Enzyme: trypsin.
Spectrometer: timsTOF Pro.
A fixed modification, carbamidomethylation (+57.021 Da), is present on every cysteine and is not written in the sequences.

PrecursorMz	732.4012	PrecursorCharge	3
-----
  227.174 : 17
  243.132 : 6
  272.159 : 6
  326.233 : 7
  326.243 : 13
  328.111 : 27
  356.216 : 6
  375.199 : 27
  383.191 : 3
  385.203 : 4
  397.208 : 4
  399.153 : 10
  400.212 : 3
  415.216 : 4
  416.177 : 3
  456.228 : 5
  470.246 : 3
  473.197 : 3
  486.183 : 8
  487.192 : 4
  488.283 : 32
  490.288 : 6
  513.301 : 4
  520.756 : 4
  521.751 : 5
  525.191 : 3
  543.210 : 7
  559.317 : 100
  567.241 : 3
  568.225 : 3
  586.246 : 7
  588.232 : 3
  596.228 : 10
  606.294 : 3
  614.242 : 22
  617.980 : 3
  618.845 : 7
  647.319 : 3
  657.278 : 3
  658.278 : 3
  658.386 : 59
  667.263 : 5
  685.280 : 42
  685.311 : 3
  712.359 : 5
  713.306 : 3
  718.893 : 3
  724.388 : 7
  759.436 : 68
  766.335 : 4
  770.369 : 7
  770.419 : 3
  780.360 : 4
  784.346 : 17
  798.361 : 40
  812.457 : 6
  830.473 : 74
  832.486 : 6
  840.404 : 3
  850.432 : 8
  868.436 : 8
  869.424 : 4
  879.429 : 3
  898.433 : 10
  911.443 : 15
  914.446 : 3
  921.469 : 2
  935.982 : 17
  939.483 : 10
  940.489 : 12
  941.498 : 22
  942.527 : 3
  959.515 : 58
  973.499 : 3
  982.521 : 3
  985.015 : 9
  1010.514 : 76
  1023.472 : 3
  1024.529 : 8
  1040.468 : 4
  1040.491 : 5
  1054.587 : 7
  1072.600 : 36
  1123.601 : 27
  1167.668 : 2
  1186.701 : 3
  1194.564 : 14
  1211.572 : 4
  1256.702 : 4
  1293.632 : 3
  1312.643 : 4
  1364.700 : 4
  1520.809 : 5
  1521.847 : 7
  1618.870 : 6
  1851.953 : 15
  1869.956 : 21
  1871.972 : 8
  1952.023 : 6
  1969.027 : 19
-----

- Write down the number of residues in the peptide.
  It has 22 residues.

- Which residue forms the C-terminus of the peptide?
  R = arginine.

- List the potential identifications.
  LIVPDDASGAAIIEATVALAER (prob. 99%)

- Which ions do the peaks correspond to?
  375.199  y3
488.283  y4
559.317  y5
658.386  y6
759.436  y7
830.473  y8
959.515  y9
1072.600  y10
1869.956  y19
1969.027  y20
985.015  y20++
227.174  b2
326.243  b3
724.388  b7
868.436  b9
939.483  b10
1010.514  b11
1123.601  b12
812.457  y8-H2O
941.498  y9-H2O
1054.587  y10-H2O
1167.668  y11-H2O
1851.953  y19-H2O
850.432  b9-H2O
921.469  b10-H2O
1618.870  b17-H2O
982.521  a11
243.132  internal IE
272.159  internal ATV
356.216  internal IIE
399.153  internal PDDA
415.216  internal IEAT
486.183  internal PDDAS
940.489  b10 M+1